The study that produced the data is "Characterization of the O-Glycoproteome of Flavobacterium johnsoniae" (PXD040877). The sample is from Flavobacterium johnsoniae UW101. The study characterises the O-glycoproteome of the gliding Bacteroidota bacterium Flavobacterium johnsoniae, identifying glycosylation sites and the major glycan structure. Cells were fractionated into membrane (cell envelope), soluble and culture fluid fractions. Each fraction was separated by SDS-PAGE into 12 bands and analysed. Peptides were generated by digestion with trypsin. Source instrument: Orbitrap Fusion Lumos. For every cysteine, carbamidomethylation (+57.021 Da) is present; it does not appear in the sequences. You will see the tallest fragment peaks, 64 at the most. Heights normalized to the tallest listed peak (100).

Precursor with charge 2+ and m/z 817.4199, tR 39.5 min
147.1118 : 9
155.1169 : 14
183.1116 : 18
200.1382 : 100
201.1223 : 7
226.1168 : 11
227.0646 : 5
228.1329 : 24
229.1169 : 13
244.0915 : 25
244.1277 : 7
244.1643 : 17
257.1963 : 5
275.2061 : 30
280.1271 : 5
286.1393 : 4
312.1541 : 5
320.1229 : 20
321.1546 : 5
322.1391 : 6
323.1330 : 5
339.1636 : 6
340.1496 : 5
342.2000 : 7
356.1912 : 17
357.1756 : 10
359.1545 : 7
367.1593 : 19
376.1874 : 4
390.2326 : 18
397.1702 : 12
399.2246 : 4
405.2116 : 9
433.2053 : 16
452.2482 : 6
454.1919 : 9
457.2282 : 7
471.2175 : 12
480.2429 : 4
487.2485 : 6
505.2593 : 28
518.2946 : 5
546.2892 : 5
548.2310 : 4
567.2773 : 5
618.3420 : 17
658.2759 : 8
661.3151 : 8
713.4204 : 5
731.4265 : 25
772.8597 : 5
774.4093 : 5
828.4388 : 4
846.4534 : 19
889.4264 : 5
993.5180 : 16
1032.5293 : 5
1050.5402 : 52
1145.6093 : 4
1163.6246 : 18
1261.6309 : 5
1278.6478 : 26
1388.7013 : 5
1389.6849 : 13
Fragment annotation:
147.1118  y1 +K
275.2061  y2 +K
390.2326  y3 +D
505.2593  y4 +D
618.3420  y5 +L
731.4265  y6 +L
846.4534  y7 +D
993.5180  y8 +F
1050.5402  y9 +G
1163.6246  y10 +L
1278.6478  y11 +D
228.1329  b2 +NL
356.1912  b3 +Q
471.2175  b4 +D
257.1963  y2-H2O
487.2485  y4-H2O
713.4204  y6-H2O
828.4388  y7-H2O
1032.5293  y9-H2O
1145.6093  y10-H2O
1261.6309  y11-NH3
1388.7013  y12-H2O
1389.6849  y12-NH3
339.1636  b3-NH3
454.1919  b4-NH3
567.2773  b5-NH3
200.1382  a2
201.1223  int DL-CO
229.1169  int DL
244.0915  int QD
244.1277  int DK
286.1393  int DLG
320.1229  int GFD
342.2000  int DLL
357.1756  int LQD
359.1545  int DDK
376.1874  int FDL
433.2053  int DLGF
457.2282  int DLLD
Best candidate: NLQDLGFDLLDDKK - 99%
Chemical formula: C72H116N18O25; Calculated mass: 1632.8359 Da; Backbone bonds with an ion: 12 of 13; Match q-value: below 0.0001; Protein match: Transcriptional regulator, AraC family (Fjoh_0190, A5FNJ0); Protein's organism: Flavobacterium johnsoniae; Observed mass: 1632.825 Da